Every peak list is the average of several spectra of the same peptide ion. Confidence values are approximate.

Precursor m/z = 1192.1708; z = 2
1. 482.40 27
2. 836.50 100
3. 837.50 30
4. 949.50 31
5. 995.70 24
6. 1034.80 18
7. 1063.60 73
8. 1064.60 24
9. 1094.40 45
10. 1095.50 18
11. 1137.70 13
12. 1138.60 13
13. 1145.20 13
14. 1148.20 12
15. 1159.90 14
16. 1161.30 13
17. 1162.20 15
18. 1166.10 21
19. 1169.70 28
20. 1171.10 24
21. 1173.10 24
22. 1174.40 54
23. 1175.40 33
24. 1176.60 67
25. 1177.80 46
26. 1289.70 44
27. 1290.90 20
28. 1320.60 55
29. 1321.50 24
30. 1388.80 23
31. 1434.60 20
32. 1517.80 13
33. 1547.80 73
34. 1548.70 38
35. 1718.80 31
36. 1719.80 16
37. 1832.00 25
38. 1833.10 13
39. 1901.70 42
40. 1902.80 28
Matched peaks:
ion	m/z
y4	482.40
y8	836.50
y9	949.50
y10	1063.60
y11	1176.60
y12	1289.70
y13	1388.80
y14	1517.80
y16	1718.80
y17	1832.00
y19++	1034.80
b10	1094.40
b12	1320.60
b13	1434.60
b14	1547.80
y8 isotope	837.50
y10 isotope	1064.60
b10 isotope	1095.50
b12 isotope	1321.50
b14 isotope	1548.70
y16 isotope	1719.80
y17 isotope	1833.10
Proposed peptides:
#1 VTDHVISNEVIINLPSGLPPLR, probability 99%
Modifications: none; Formula: C107H179N29O32; Calculated mass: 2382.3271 Da

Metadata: Organism: Rattus norvegicus. Ions fragmented via CID. Fragments were measured at unit resolution, so match them within 0.5 m/z.